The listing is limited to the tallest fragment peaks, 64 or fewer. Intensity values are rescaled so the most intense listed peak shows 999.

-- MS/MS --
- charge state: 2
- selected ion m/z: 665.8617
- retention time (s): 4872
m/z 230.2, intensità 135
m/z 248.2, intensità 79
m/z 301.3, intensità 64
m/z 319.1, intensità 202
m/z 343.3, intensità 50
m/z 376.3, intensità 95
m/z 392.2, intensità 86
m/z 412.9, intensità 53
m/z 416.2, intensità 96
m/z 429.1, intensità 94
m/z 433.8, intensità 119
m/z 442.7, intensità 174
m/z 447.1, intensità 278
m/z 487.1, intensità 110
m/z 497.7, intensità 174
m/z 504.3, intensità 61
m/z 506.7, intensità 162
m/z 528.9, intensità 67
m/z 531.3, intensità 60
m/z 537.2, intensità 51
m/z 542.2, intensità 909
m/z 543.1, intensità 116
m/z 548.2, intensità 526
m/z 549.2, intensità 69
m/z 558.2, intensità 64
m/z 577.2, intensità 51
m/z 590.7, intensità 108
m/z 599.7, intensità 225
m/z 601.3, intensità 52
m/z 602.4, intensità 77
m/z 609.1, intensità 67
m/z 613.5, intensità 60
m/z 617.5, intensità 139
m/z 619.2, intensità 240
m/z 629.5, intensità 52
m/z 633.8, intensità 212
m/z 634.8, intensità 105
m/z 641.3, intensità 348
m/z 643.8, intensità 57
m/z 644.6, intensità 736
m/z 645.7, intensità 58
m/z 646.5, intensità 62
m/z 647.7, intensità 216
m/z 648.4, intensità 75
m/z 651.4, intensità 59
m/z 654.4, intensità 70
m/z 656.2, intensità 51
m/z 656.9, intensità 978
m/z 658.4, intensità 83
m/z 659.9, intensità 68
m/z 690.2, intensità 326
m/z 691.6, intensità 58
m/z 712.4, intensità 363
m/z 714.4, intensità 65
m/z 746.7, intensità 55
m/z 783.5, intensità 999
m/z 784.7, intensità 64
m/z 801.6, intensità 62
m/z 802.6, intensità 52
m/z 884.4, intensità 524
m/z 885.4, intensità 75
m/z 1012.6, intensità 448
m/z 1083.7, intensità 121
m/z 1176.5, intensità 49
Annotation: 248.2 is y2; 319.1 is y3; 343.3 is b1; 429.1 is y4-18; 447.1 is y4; 542.2 is b3; 543.1 is b3 isotope; 548.2 is y5; 549.2 is y5 isotope; 601.3 is y6-18; 613.5 is a4; 619.2 is y6; 641.3 is b4; 656.9 is precursor-18^2+; 690.2 is y7; 712.4 is b5; 783.5 is b6; 884.4 is b7; 885.4 is b7 isotope; 1012.6 is b8; 1083.7 is b9
ID: [+229.1629]-LAQVAATQADN
Assignment confidence: 99%
Also possible: none in contention
PTMs: a TMT 6/10/11-plex tag on the N-terminus; Mass error: -0.2 ppm; Matched intensity: 60%; Source protein: RING3 protein (PAPYR_8062, A0ABQ8UEW8); Taxon: Paratrimastix pyriformis; Measured neutral mass: 1329.709 Da; Specificity: one end was not made by the enzyme; Order not shown by the fragments: A2-Q3, D10-N11

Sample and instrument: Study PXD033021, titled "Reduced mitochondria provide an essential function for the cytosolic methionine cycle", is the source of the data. The sample under study is from Paratrimastix pyriformis. Conditions of this sample: material: cells; tmt channels: differential centrifugation subcellular fractions (LOPIT). Proteolysis was carried out with trypsin. Run on Orbitrap Fusion, fragmented with CID. The fragment scans are low resolution (about ±0.5 m/z).